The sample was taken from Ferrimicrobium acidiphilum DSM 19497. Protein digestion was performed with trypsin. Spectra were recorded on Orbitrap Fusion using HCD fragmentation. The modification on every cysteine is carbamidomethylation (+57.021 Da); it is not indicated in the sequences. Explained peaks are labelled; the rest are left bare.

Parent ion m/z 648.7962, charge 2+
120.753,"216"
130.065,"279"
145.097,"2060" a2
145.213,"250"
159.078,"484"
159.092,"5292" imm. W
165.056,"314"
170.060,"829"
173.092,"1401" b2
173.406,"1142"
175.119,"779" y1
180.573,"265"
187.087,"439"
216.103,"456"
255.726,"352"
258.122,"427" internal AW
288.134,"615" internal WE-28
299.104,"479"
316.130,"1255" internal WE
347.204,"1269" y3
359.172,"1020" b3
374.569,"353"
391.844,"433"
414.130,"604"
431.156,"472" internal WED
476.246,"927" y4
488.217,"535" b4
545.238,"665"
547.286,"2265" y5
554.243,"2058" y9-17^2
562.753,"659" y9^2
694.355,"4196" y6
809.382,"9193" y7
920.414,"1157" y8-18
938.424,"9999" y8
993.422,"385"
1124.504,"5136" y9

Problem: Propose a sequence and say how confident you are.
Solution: TAWEDFAETAR [very strong]

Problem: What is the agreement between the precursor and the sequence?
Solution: The theoretical value, m/z 648.7964, yields a relative error of -0.3 ppm.

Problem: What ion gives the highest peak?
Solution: The peak at m/z 938.424 is y8: the last 8 residues (EDFAETAR), charge 1+.